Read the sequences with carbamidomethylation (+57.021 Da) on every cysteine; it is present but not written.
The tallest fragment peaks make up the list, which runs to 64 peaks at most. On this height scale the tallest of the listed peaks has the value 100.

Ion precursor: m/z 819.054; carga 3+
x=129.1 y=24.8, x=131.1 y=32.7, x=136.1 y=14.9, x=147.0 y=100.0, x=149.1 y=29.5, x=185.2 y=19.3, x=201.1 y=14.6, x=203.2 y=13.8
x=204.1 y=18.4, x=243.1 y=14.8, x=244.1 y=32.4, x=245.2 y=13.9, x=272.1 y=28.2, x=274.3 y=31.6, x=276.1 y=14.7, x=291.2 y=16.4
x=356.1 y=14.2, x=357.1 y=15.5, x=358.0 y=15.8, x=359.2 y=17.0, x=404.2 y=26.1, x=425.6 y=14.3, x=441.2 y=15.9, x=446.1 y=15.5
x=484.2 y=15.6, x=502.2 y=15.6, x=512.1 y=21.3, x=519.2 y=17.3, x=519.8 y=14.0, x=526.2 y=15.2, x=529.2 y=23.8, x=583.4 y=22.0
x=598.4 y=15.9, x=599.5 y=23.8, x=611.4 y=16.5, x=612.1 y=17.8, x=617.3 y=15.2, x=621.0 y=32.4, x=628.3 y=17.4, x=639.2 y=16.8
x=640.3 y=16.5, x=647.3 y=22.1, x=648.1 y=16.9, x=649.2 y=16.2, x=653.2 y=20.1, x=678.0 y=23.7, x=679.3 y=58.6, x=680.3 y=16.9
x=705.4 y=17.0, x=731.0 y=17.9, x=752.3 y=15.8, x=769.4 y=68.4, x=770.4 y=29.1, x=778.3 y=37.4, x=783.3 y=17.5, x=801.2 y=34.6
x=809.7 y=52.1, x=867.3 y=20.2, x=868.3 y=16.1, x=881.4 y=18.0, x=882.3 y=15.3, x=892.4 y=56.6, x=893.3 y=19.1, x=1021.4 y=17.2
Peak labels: imm. Y (136.1) | y1 (147.0) | y2 (204.1) | y3 (291.2) | y4 (404.2) | y5-NH3 (502.2) | y5 (519.2) | y11++ (617.3) | b5 (653.2) | y6 (679.3) | y6 isotope (680.3) | b6 (752.3) | y7 (778.3) | b7 (881.4) | y8 (892.4) | y8 isotope (893.3) | y9 (1021.4)
First choice: ICYTDVEGNLGVLENVCDLSGK
Est. probability: 0.99
Close rivals: n/a
Modified residues: only the fixed ones
Elemental formula: C103H167N27O38S2
Monoisotopic mass: 2454.1407 Da
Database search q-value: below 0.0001
Protein's organism: Mus musculus
Precursor neutral mass: 2454.140 Da

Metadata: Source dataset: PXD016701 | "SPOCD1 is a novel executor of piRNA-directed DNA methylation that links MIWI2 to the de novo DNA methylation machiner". Organism of origin: Mus musculus. Enzyme used for proteolysis: trypsin. Mass spectrometer Orbitrap Fusion Lumos, fragmentation HCD. Low-resolution MS/MS; allow 0.5 m/z on fragment masses.